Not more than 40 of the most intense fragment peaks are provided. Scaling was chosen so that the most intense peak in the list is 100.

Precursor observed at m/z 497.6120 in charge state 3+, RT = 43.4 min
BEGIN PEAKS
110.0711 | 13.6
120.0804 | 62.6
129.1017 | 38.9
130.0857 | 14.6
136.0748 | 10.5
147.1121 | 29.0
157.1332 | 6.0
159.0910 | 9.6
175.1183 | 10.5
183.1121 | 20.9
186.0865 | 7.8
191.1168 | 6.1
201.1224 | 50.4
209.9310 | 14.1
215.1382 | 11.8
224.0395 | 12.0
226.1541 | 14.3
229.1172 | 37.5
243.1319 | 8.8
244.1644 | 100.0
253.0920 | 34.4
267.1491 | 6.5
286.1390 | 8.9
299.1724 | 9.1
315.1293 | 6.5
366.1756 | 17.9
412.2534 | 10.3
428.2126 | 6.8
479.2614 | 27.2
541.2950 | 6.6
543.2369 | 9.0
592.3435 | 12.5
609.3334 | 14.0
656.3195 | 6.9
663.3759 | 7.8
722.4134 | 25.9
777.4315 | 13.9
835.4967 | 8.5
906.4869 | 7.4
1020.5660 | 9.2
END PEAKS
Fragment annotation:
mz,ion
147.1121,y(1)
244.1644,y(2)
609.3334,y(5)
722.4134,y(6)
835.4967,y(7)
1020.5660,y(9)
229.1172,b(2)
656.3195,b(6)
129.1017,y(1)-H2O
130.0857,y(1)-NH3
226.1541,y(2)-H2O
201.1224,a(2)
186.0865,int. NA
215.1382,int. LE-CO
243.1319,int. LE
253.0920,int. HD
315.1293,int. ENA
366.1756,int. IHD
412.2534,int. NAIL
428.2126,int. LENA
479.2614,int. LIHD
110.0711,Imm-H
Leading candidate: LDLENAILIHDPK - secure
Chemical formula: C67H111N17O21; Theoretical neutral mass: 1489.8140 Da; Explained intensity: 68%; Bonds covered: 7 of 12; Order not shown by the fragments: L1-D2, L3-E4, N5-A6, I9-D11

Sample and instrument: Cleavage enzyme: trypsin. Spectrometer: Q Exactive HF.